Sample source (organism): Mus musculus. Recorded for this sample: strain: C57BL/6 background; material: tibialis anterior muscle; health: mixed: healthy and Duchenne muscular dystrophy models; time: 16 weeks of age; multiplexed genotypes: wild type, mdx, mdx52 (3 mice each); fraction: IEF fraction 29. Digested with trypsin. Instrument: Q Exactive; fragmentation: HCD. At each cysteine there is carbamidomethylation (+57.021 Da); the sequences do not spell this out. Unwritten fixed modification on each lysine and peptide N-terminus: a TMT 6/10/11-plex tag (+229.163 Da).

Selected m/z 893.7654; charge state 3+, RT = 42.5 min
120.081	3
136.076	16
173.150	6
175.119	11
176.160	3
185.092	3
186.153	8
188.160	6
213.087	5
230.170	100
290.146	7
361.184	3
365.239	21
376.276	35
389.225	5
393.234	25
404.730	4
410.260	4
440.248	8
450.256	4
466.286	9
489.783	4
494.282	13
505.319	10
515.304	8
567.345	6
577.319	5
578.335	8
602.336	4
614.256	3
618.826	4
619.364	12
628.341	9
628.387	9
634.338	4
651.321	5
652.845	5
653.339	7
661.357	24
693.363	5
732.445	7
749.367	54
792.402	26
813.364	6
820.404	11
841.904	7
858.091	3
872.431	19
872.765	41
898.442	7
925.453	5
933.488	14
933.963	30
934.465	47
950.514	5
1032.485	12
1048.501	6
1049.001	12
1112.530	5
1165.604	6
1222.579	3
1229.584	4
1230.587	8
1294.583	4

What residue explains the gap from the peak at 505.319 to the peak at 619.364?
gap=114.045; residue=asparagine (N); residue mass=114.043

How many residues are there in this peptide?
It has 18 residues.

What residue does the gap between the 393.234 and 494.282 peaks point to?
The distance between the peaks is 101.048, which fits the residue mass of threonine (T), 101.048.

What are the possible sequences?
YTM(+15.99)GDAPDFDRSQW(+31.99)LNEK 90%

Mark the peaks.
[(376.28, "y1"), (505.32, "y2"), (619.36, "y3"), (732.45, "y4"), (950.51, "y5"), (1165.60, "y7"), (661.36, "y8(2+)"), (792.40, "y10(2+)"), (898.44, "y12(2+)"), (933.96, "y13(2+)"), (393.23, "b1"), (494.28, "b2"), (813.36, "b5"), (602.34, "y3-17"), (933.49, "y5-17"), (652.85, "y8-17(2+)"), (925.45, "y13-17(2+)"), (577.32, "b3-64"), (634.34, "b4-64"), (749.37, "b5-64"), (820.40, "b6-64"), (1032.49, "b8-64"), (1294.58, "b10-64"), (365.24, "a1"), (466.29, "a2"), (872.43, "precursor-64(3+)"), (120.08, "F immonium"), (136.08, "Y immonium"), (230.17, "intact tag"), (872.77, "precursor-64(3+) isotope"), (934.47, "y13(2+) isotope")]